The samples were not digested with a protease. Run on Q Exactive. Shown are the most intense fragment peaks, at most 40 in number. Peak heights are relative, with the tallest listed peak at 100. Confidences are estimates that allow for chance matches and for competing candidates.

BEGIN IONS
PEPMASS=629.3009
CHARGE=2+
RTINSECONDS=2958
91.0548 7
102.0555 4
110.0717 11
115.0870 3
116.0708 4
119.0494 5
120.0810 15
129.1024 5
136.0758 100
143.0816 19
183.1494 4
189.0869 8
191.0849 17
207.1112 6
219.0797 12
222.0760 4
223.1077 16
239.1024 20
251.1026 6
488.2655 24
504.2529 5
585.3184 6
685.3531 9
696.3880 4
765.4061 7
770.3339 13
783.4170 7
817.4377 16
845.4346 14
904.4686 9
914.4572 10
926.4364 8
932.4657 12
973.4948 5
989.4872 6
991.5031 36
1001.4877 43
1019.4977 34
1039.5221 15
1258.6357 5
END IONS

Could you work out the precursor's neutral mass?
1256.587 Da, obtained as 2 × (m/z − 1.00728).

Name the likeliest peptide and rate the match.
SMIRPPYSSYG 0.99

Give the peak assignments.
imm(Y): 136.0758
a(2)+: 191.0849
b(2)+: 219.0797
YS-CO internal: 223.1077
y(2)+: 239.1024
YS internal: 251.1026
b(4)+: 488.2655
b(5)+: 585.3184
y(7)+: 770.3339
a(7)+: 817.4377
b(7)+: 845.4346
a(8)+: 904.4686
b(8)-H2O+: 914.4572
y(8)+: 926.4364
b(8)+: 932.4657
a(9)+: 991.5031
b(9)-H2O+: 1001.4877
b(9)+: 1019.4977
y(9)+: 1039.5221

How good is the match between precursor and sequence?
The error is +1.0 ppm relative to the theoretical m/z of 629.3003.

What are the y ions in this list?
y2, y7, y8 and y9.